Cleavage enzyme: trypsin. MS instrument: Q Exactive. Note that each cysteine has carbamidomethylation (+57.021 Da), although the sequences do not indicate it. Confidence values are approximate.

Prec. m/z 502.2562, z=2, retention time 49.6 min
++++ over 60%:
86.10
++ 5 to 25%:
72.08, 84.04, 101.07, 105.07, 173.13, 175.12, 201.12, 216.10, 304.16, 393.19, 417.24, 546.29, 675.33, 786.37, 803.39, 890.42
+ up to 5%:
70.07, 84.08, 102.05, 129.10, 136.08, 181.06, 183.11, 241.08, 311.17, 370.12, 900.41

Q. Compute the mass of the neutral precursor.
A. The m/z less the proton mass (1.00728), all multiplied by 2, is 1002.498 Da.

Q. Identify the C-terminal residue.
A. Arginine, symbol R.

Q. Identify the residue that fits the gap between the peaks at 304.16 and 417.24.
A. The gap is 113.08, which matches leucine or isoleucine (L/I), residue mass 113.08.

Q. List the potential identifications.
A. LSQEEIER
Match probability: 99%
Other contenders: n/a

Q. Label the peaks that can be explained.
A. imm(E-H2O) = 84.04, imm(L/I) = 86.10, imm(Q) = 101.07, imm(E) = 102.05, a2 = 173.13, y1 = 175.12, b2-H2O = 183.11, b2 = 201.12, internal-SQ = 216.10, y2 = 304.16, b3-H2O = 311.17, y6-H2O 2+ = 393.19, y3 = 417.24, y4 = 546.29, y5 = 675.33, y6-NH3 = 786.37, y6 = 803.39, y7 = 890.42

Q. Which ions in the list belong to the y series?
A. y1, y2, y3, y4, y5, y6 and y7.

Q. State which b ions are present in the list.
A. b2.

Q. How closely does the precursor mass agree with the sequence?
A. Error in ppm: -0.3 (calculated m/z 502.2564).